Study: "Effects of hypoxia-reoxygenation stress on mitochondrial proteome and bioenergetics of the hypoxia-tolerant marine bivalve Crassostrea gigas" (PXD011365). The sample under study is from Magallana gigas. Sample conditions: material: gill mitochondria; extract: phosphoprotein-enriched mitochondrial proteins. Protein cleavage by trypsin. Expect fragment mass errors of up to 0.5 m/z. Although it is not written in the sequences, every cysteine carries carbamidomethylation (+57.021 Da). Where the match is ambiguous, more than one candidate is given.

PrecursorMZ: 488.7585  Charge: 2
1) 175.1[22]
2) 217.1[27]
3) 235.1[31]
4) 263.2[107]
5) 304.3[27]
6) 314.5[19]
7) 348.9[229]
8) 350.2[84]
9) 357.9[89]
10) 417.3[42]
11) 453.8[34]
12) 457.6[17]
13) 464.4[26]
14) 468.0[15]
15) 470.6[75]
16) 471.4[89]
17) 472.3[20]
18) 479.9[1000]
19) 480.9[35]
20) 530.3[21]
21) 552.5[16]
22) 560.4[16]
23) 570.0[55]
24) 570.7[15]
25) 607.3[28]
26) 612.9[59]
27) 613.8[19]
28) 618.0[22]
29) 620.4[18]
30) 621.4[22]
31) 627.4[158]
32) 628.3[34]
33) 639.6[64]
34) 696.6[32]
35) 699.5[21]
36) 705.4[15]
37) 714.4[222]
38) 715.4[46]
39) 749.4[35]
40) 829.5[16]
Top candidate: FDSPILER
Reliability: secure
Runners-up: none close
Calculated monoisotopic mass: 975.5025 Da
Error: -0.1 ppm
Matched intensity: 73%
Bonds covered: 5 of 7
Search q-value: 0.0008
From protein: Adenylate cyclase type 9 (A0A8W8LAS6)
Organism: Magallana gigas
Precursor neutral mass: 975.502 Da
Marked peaks: 175.1 [y1] | 235.1 [a2] | 263.2 [b2] | 304.3 [y2] | 348.9 [y6-H2O²⁺] | 350.2 [b3] | 357.9 [y6²⁺] | 417.3 [y3] | 479.9 [prec-H2O²⁺] | 560.4 [b5] | 627.4 [y5] | 628.3 [y5+i] | 696.6 [y6-H2O] | 714.4 [y6] | 715.4 [y6+i]